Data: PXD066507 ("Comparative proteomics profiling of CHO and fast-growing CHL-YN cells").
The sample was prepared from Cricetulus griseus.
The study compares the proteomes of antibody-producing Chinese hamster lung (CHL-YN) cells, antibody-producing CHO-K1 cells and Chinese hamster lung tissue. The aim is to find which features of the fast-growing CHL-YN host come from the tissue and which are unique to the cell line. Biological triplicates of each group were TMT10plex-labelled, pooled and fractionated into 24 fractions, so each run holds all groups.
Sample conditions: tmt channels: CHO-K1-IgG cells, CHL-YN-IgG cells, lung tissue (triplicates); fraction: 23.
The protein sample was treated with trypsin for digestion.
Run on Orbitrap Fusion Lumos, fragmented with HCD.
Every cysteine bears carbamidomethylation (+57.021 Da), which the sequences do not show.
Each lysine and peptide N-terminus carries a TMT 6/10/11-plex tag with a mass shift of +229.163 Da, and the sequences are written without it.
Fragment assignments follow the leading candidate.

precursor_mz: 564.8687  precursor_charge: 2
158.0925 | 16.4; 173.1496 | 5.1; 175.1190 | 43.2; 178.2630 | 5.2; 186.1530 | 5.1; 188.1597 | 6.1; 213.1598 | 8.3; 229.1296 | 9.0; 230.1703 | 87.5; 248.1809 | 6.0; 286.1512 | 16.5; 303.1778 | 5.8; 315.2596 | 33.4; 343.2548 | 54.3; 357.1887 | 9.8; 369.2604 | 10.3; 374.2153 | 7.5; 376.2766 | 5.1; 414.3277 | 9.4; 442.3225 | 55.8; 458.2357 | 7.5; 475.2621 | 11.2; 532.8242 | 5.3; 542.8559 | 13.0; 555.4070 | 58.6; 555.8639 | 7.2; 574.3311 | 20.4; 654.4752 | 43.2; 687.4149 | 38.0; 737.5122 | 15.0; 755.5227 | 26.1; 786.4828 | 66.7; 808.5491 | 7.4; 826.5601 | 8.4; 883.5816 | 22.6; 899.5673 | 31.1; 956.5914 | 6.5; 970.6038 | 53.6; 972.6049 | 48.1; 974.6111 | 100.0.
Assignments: y1 175.12, y3 303.18, y4 374.22, y5 475.26, y6 574.33, y7 687.41, y8 786.48, b1 343.25, b2 442.32, b3 555.41, b4 654.48, b5 755.52, b6 826.56, b7 883.58, y1-17 158.09, y2-17 229.13, y3-17 286.15, y4-17 357.19, y5-17 458.24, b5-18 737.51, b6-18 808.55, a1 315.26, a2 414.33, precursor-18^2+ 555.86, internal VI 213.16, cleaved tag 230.17
First choice: LVIVTAGAR - 98%
Modified residues: only the fixed ones | Theoretical neutral mass: 1127.7229 Da | Cleavages seen: 8 of 8 | Observed mass: 1127.723 Da | Stretches of unproven order: none